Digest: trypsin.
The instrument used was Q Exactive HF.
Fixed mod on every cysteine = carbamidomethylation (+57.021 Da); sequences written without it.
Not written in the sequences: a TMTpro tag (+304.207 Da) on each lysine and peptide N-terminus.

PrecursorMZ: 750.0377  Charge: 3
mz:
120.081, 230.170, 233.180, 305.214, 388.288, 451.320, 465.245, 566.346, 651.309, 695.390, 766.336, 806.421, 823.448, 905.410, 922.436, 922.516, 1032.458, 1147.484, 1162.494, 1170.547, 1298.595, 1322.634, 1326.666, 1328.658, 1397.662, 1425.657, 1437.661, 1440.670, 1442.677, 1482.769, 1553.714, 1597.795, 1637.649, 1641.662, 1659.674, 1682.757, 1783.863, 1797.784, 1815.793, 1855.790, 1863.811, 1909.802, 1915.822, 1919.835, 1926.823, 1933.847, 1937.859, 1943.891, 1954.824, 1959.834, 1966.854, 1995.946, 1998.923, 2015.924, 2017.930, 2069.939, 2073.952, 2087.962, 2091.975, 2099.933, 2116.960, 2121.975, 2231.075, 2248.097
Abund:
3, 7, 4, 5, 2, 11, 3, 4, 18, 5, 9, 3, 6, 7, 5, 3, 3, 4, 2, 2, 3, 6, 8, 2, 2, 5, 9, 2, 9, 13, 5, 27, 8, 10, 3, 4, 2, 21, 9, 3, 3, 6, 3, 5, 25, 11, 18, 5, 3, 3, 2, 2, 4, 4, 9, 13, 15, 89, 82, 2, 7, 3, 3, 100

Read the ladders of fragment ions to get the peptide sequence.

The precursor at m/z 750.0377 with charge 3+ has a neutral mass of 2247.091 Da.

Series: y; read from: C-terminus; start: water plus a proton (19.018):
y1 451.320: +432.302 = K(+304.21)
y2 566.346: +115.026 = D
y3 695.390: +129.044 = E
y4 823.448: +128.058 = Q
y5 922.516: +99.068 = V
y 1326.666: +404.150 = a stretch that the mass alone does not identify
y 1482.769: +156.103 = R
y 1597.795: +115.026 = D
y 1783.863: +186.068 = a gap consistent with W, or A + D, or E + G
Subtract the last y ion from the whole peptide (MH+): 464.24 = C(+57.02) with the terminal +304.21

b series, read from the N-terminus, starting from a proton (1.007):
b1 465.245: +464.238 = C(+57.02) with the terminal +304.21
b 651.309: +186.064 = a gap consistent with W, or A + D, or E + G
b 766.336: +115.027 = D
b 922.436: +156.100 = R
b 1425.657: +503.221 = a stretch that the mass alone does not identify
b 1553.714: +128.057 = Q
b 1682.757: +129.043 = E
b 1797.784: +115.027 = D
Last b ion to whole peptide (MH+, less water): 432.30 = K(+304.21)

Combined: C<gap 186.064>DR<gap 404.150>VQEDK. These steps give only the mass of each gap.

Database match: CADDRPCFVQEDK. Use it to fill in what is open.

AD weighs 186.064, for the gap of 186.064.
PC(+57.02)F weighs 404.152, for the gap of 404.150.
Calculated mass 2247.091 Da; observed 2247.091 Da.

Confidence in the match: very strong, 99%
Peaks accounted for:
| m/z | ion |
|---|---|
| 2248.097 | precursor |
| 1597.795 | y10 |
| 1797.784 | b12 |
| 651.309 | b3 |
| 1482.769 | y9 |
| 451.320 | y1 |
| 766.336 | b4 |
| 1326.666 | y8 |
| 905.410 | b5-17 |
| 823.448 | y4 |
| 922.436 | b5 |
| 1425.657 | b9 |
| 305.214 | whole tag |
| 1553.714 | b10 |
| 695.390 | y3 |
| 566.346 | y2 |
| 1682.757 | b11 |
| 465.245 | b1 |
| 922.516 | y5 |
| 120.081 | immonium F |
| 806.421 | y4-17 |
| 1783.863 | y12 |
| 1397.662 | a9 |
| 1162.494 | b7-17 |